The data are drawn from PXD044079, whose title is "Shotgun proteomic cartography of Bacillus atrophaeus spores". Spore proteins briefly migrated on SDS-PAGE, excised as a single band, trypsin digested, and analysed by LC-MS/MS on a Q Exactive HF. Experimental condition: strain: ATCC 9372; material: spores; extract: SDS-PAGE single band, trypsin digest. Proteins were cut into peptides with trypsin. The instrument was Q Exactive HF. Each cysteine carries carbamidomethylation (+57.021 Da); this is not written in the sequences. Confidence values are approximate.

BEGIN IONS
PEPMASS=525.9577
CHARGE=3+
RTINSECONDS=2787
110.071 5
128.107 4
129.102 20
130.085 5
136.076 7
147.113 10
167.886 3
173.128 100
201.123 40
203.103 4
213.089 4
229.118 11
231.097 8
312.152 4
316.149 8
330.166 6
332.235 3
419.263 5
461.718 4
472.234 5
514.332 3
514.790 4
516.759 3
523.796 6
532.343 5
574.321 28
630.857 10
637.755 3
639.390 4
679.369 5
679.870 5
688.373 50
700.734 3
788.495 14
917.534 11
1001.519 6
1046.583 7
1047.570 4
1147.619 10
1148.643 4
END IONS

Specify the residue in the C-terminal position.
The residue is lysine (K).

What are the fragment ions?
y1 +K: 147.11
y3 +GK: 332.24
y4 +S: 419.26
y5 +L: 532.34
y8 +GAK: 788.50
y9 +E: 917.53
y10 +E: 1046.58
y10^2+: 523.80
y11 +T: 1147.62
y11^2+: 574.32
y12^2+ +I: 630.86
y13^2+ +D: 688.37
b2 +TV: 201.12
b3 +D: 316.15
y1-H2O: 129.10
y1-NH3: 130.09
y5-H2O: 514.33
y10-H2O^2+: 514.79
y13-H2O^2+: 679.37
y13-NH3^2+: 679.87
a2: 173.13
internal TE-CO: 203.10
internal DI: 229.12
internal TE: 231.10
internal DIT: 330.17

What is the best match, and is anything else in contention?
TVDITEEGAKLSGKK (very high)